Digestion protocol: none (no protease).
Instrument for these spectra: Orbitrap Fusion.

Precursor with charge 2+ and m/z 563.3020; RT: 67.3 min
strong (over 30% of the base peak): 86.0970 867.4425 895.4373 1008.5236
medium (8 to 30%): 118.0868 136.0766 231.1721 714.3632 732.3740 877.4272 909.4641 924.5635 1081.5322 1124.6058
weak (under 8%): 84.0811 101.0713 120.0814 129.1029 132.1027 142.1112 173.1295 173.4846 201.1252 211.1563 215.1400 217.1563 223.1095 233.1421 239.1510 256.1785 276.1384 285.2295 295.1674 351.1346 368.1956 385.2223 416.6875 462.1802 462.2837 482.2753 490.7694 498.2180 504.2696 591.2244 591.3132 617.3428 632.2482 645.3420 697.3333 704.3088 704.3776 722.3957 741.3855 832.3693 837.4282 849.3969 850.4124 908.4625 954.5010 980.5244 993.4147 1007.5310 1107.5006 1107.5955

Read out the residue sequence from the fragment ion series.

The neutral mass of the precursor (m/z 563.3020, 2+) is 1124.589 Da.

y series read C-terminus first; origin at water plus a proton (19.018):
y1 118.0868: +99.0690 = V
y2 231.1721: +113.0853 = L/I
y? 741.3855: +510.2134 = a stretch that the mass alone does not identify
Final y -> MH+: 384.21 = a stretch that the mass alone does not identify

b series | from N-terminus | start H+ (1.007):
b2 256.1785: +255.1712 = a gap, perhaps R + V
b3 385.2223: +129.0438 = E
b4 482.2753: +97.0530 = P
b5 645.3420: +163.0667 = Y
b6 732.3740: +87.0320 = S
b7 895.4373: +163.0633 = Y
b8 1008.5236: +113.0863 = L/I
MH+ - H2O - last b ion: 99.06 = V

The steps fix [255.1712]EPYSYLV, where a mass stands for residues that they leave open. Mass does not tell L from I, so L stands for either.

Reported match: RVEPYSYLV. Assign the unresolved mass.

255.1712: RV, 255.170 by calculation
The whole peptide comes to 1124.587 Da, against 1124.589 measured.

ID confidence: almost certain
Matched peaks: 86.10: immonium L/I; 118.09: y1; 136.08: immonium Y; 231.17: y2; 239.15: b2-NH3; 256.18: b2; 368.20: b3-NH3; 385.22: b3; 482.28: b4; 617.34: a5; 645.34: b5; 704.38: a6; 714.36: b6-H2O; 732.37: b6; 741.39: y6; 867.44: a7; 877.43: b7-H2O; 895.44: b7; 980.52: a8; 1008.52: b8